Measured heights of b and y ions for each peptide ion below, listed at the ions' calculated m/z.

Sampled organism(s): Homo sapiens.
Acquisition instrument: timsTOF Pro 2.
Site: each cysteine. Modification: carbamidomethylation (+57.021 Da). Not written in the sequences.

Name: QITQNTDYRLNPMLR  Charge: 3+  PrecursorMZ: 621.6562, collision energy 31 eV
mz 516.296 intensity 96 y4
mz 531.797 intensity 66 y8++
mz 585.299 intensity 64 b5
mz 617.315 intensity 96 b10++
mz 630.339 intensity 36 y5
mz 639.835 intensity 78 y10++
mz 696.856 intensity 100 y11++
mz 743.423 intensity 13 y6
mz 760.886 intensity 51 y12++
mz 788.383 intensity 57 b13++
mz 811.409 intensity 68 y13++
mz 867.951 intensity 55 y14++

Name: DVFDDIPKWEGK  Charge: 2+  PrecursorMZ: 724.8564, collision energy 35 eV
mz 333.177 intensity 40 y3
mz 519.256 intensity 11 y4
mz 592.225 intensity 100 b5
mz 647.351 intensity 70 y5
mz 705.309 intensity 54 b6
mz 744.404 intensity 47 y6
mz 857.488 intensity 61 y7
mz 972.515 intensity 52 y8
mz 1087.542 intensity 35 y9
mz 1116.536 intensity 46 b9
mz 1234.610 intensity 21 y10
mz 1245.579 intensity 61 b10
mz 1302.600 intensity 38 b11

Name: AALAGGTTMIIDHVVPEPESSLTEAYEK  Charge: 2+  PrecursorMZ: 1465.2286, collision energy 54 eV
mz 439.219 intensity 94 y3
mz 510.256 intensity 37 y4
mz 639.298 intensity 66 y5
mz 643.341 intensity 69 b8
mz 740.346 intensity 35 y6
mz 853.430 intensity 65 y7
mz 887.466 intensity 68 b10
mz 1000.550 intensity 56 b11
mz 1027.494 intensity 35 y9
mz 1115.577 intensity 76 b12
mz 1450.772 intensity 100 b15
mz 1479.685 intensity 50 y13

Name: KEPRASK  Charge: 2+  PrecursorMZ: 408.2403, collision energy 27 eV
mz 234.145 intensity 72 y2
mz 461.283 intensity 19 y4
mz 558.336 intensity 25 y5
mz 582.336 intensity 63 b5
mz 669.368 intensity 100 b6
mz 687.378 intensity 27 y6

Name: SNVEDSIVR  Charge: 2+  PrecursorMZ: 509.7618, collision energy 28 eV
mz 202.082 intensity 19 b2
mz 274.187 intensity 20 y2
mz 301.151 intensity 15 b3
mz 387.271 intensity 15 y3
mz 430.193 intensity 13 b4
mz 474.303 intensity 18 y4
mz 589.330 intensity 100 y5
mz 632.252 intensity 15 b6
mz 718.373 intensity 86 y6
mz 817.441 intensity 68 y7
mz 844.405 intensity 5 b8
mz 931.484 intensity 15 y8

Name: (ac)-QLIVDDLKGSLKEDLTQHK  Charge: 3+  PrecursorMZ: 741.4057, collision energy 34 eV
mz 412.230 intensity 91 y3
mz 513.278 intensity 61 y4
mz 741.389 intensity 100 y6
mz 806.439 intensity 98 y14++
mz 855.470 intensity 97 b15++
mz 970.023 intensity 86 b17++
mz 970.028 intensity 63 y17++

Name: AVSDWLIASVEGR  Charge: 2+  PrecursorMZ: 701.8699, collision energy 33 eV
mz 232.140 intensity 3 y2
mz 258.145 intensity 14 b3
mz 361.183 intensity 14 y3
mz 373.172 intensity 14 b4
mz 460.251 intensity 9 y4
mz 547.283 intensity 28 y5
mz 559.251 intensity 40 b5
mz 618.321 intensity 100 y6
mz 672.335 intensity 29 b6
mz 731.405 intensity 94 y7
mz 785.419 intensity 9 b7
mz 844.489 intensity 36 y8
mz 856.456 intensity 14 b8
mz 943.488 intensity 3 b9
mz 1030.568 intensity 28 y9
mz 1145.595 intensity 13 y10
mz 1232.627 intensity 9 y11

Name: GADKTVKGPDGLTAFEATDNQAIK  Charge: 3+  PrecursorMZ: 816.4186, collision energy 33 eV
mz 331.234 intensity 37 y3
mz 372.188 intensity 17 b4
mz 485.254 intensity 32 b10++
mz 513.764 intensity 39 b11++
mz 568.783 intensity 30 y10++
mz 570.306 intensity 52 b12++
mz 572.304 intensity 24 b6
mz 573.336 intensity 33 y5
mz 620.830 intensity 45 b13++
mz 654.825 intensity 27 y12++
mz 656.349 intensity 100 b14++
mz 688.362 intensity 15 y6
mz 700.399 intensity 16 b7
mz 729.883 intensity 35 b15++
mz 789.410 intensity 54 y7
mz 794.404 intensity 41 b16++
mz 829.923 intensity 34 b17++
mz 845.918 intensity 17 y16++
mz 860.447 intensity 58 y8
mz 874.429 intensity 29 y17++
mz 880.447 intensity 33 b18++
mz 937.960 intensity 7 b19++
mz 938.476 intensity 58 y18++
mz 969.500 intensity 24 b10
mz 988.010 intensity 35 y19++
mz 989.490 intensity 43 y9
mz 1026.521 intensity 5 b11
mz 1038.534 intensity 27 y20++
mz 1059.011 intensity 39 b21++
mz 1094.529 intensity 11 b22++
mz 1102.582 intensity 42 y21++
mz 1136.558 intensity 37 y10
mz 1139.605 intensity 32 b12
mz 1151.072 intensity 53 b23++
mz 1207.595 intensity 15 y11
mz 1308.643 intensity 16 y12
mz 1458.759 intensity 12 b15
mz 1478.749 intensity 19 y14

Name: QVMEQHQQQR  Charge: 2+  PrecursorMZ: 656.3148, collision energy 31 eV
mz 488.217 intensity 78 b4
mz 559.295 intensity 71 y4
mz 696.354 intensity 25 y5
mz 753.335 intensity 100 b6
mz 824.412 intensity 36 y6
mz 881.393 intensity 90 b7
mz 953.455 intensity 57 y7
mz 1084.495 intensity 79 y8

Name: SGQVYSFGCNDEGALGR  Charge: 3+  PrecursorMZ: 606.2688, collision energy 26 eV
mz 416.201 intensity 68 y8++
mz 473.283 intensity 62 y5
mz 602.326 intensity 59 y6
mz 831.396 intensity 53 y8
mz 836.873 intensity 100 y15++
mz 986.404 intensity 73 b9
mz 1100.447 intensity 82 b10

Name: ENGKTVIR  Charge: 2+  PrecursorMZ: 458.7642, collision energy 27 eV
mz 244.093 intensity 11 b2
mz 288.203 intensity 5 y2
mz 387.271 intensity 23 y3
mz 488.319 intensity 100 y4
mz 530.257 intensity 11 b5
mz 616.414 intensity 61 y5
mz 673.436 intensity 45 y6
mz 742.409 intensity 2 b7
mz 787.478 intensity 9 y7